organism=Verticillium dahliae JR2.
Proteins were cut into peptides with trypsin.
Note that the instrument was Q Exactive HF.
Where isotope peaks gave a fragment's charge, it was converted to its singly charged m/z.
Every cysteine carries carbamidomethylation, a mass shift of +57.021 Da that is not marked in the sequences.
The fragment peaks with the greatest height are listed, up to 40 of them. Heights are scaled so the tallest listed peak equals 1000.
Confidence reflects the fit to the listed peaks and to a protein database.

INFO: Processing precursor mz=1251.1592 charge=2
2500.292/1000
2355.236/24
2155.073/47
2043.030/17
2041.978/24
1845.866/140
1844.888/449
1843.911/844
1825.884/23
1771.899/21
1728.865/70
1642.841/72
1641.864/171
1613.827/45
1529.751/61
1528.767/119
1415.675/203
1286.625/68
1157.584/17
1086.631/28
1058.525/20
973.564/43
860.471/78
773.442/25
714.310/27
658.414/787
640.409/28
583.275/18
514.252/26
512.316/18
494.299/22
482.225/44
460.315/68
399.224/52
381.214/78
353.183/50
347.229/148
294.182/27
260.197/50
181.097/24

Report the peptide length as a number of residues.
22 residues long.

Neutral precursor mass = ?
2500.304 Da, found by subtracting 1.00728 from the m/z and multiplying the difference by 2.

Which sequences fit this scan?
[-17.0265]-QQLESYIGRVEEIISDPTLSLK
ID confidence: confident
Close rivals: none

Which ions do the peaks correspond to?
260.197 = y2, 347.229 = y3, 353.183 = b3, 399.224 = int. PTLS, 460.315 = y4, 482.225 = b4, 640.409 = y6-H2O, 658.414 = y6, 714.310 = b6-H2O, 773.442 = y7, 860.471 = y8, 973.564 = y9, 1058.525 = b9, 1086.631 = y10, 1157.584 = b10, 1286.625 = b11, 1415.675 = b12, 1528.767 = b13, 1641.864 = b14, 1728.865 = b15, 1825.884 = b16-H2O, 1843.911 = b16, 2041.978 = b18, 2155.073 = b19, 2355.236 = b21

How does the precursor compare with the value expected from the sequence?
From the calculated m/z, 1251.1603, an error of -0.9 ppm follows.

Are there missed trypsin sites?
After R9; 1 in total.

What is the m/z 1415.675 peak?
The m/z 1415.675 peak is b12, meaning the first 12 residues (QQLESYIGRVEE), charge 1+.

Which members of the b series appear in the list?
b3, b4, b9, b10, b11, b12, b13, b14, b15, b16, b18, b19 and b21.